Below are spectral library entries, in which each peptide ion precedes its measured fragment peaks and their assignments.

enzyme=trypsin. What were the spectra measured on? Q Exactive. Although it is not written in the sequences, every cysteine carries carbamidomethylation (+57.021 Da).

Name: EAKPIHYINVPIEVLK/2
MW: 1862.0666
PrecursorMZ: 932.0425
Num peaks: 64
129.099 32
130.087 11 y_1-17
147.113 17 y_1
183.150 18 PI-28 internal
198.641 9
211.145 14 PI internal
242.187 4 y_2-18
260.197 26 y_2
301.130 8 HY internal
311.172 6 b_3-18
340.187 41 PIE internal
348.203 16 PIH internal
359.265 14 y_3
411.262 5
439.255 29 VPIE internal
442.209 7
483.275 6
488.309 16 y_4
511.265 12 PIHY internal
521.309 5 b_5-18
524.783 4 b_9-18^2
539.321 6 b_5
552.339 9 PIEVL internal
574.318 13 b_10-18^2
624.352 10 PIHYI internal
627.326 15
658.370 15 b_6-18
676.376 9 b_6
698.446 72 y_6
738.393 19 PIHYIN internal
753.413 6
765.453 5
793.435 4 b_14-18^2
797.511 7 y_7
821.433 10 b_7-18
832.505 7
837.463 41
839.441 12 b_7
911.558 25 y_8
934.514 9 b_8-18
953.529 4
965.556 5
966.500 4
1024.643 33 y_9
1048.565 7 b_9-18
1049.553 4
1066.569 38 b_9
1119.628 8
1130.593 5
1137.639 10 a_10
1147.629 40 b_10-18
1165.639 100 b_10
1176.641 6
1187.705 55 y_10
1244.680 11 b_11-18
1262.695 17 b_11
1324.768 72 y_11
1375.786 10 b_12
1438.841 5
1486.800 9 b_13-18
1504.820 45 b_13
1534.904 55 y_13
1603.870 17
1845.062 40
How sure: near certain

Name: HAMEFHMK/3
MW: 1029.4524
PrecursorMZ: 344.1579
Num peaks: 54
102.055 7 imm. E
110.071 100 imm. H
120.081 49 imm. F
127.087 9
129.102 22 y_1-18
130.086 13 y_1-17
136.075 9
136.086 3
138.066 3
147.112 13 y_1
164.082 1
166.060 3
174.991 2
175.089 4 AM-28 internal
175.118 3
181.108 9 a_2
193.108 8
197.128 1
203.084 2 AM internal
207.099 9
208.110 2 y_3^2
209.103 31 b_2
219.149 6
221.105 1
221.128 8
226.118 1
235.143 1
240.133 2
241.111 2 HM-28 internal
250.948 1
252.145 7
257.137 3 FH-28 internal
261.089 1 ME internal
262.139 4
268.107 1
269.107 9 HM internal
276.156 1
278.153 5 y_2
285.134 10 FH internal
322.131 15 b_3-18
340.142 7 b_3
372.222 1
390.234 1
396.166 4 EFH-18 internal
414.177 4 EFH internal
416.172 1 FHM internal
442.759 1
469.183 7 b_4
515.280 4
519.278 2
575.299 7
616.254 2 b_5
673.313 1 y_5-18
682.337 6
How sure: near certain

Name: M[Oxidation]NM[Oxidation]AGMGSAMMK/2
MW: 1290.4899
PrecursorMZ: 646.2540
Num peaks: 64
104.053 29 imm. M
110.072 6
129.103 41 y_1-18
130.087 21 y_1-17
136.076 5
147.113 43 y_1
153.066 5
157.134 8
173.092 5
175.120 5
181.061 7
185.129 26
198.088 12 b_2-64
198.801 24
201.087 7
217.064 24
245.060 17 b_2-17
245.132 4
256.166 100
260.143 14 y_2-18
262.086 53 b_2
264.098 8
278.154 86 y_2
294.181 6
300.102 4
316.169 6
328.097 7
329.128 7
341.255 40
343.108 4
345.124 18 b_3-64
359.212 5
369.250 41
387.207 26
391.238 24
392.097 7 b_3-17
393.125 18
398.252 5
407.265 7
409.122 10 b_3
409.194 21 y_3
424.294 13
428.123 4
429.254 5
455.270 5
462.276 27
472.297 7
480.231 5 y_4
500.292 13
533.311 13
576.284 6
624.285 42 y_6
755.324 16 y_7
764.344 21
790.436 5
812.347 85 y_8
828.346 18
835.382 16
883.385 72 y_9
899.380 7
966.423 25 y_10-64
1030.417 4 y_10
1146.480 8
1210.474 9
How sure: near certain